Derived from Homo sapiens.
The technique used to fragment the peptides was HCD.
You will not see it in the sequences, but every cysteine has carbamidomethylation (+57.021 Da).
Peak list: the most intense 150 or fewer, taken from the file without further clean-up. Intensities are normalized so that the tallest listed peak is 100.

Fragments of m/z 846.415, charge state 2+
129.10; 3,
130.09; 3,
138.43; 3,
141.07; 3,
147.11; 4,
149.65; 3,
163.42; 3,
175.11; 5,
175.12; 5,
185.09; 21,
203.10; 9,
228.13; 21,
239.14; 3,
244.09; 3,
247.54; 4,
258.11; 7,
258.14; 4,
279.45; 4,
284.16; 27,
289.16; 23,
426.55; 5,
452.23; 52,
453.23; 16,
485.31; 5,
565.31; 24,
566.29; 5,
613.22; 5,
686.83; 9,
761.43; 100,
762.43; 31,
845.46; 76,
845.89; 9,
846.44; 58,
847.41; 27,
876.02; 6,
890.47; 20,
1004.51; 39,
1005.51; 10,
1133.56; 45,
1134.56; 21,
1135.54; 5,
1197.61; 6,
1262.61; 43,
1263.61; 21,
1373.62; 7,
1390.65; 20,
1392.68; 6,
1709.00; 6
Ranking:
#1 TTVQEENEPVIYNR (confidence 99%)
Mods: none; Chemical formula: C72H114N20O27; Intensity explained: 70%; Protein: Serine beta-lactamase-like protein LACTB, mitochondrial (LACTB, P83111); Protein positions: 358-371
Fragment ions:
* 175.12 = y1+
* 289.16 = y2+
* 452.23 = y3+
* 565.31 = y4+
* 761.43 = y6+
* 890.47 = y7+
* 1004.51 = y8+
* 1133.56 = y9+
* 1262.61 = y10+
* 1390.65 = y11+
* 203.10 = b2+
* 1373.62 = y11-NH3+
* 686.83 = y11-H2O++
* 185.09 = b2-H2O+
* 284.16 = b3-H2O+
* 175.11 = a2+
* 228.13 = internal-VQ
* 244.09 = internal-EN
* 258.11 = internal-QE
* 453.23 = y3+ 13C
* 762.43 = y6+ 13C
* 1005.51 = y8+ 13C
* 1134.56 = y9+ 13C
* 1263.61 = y10+ 13C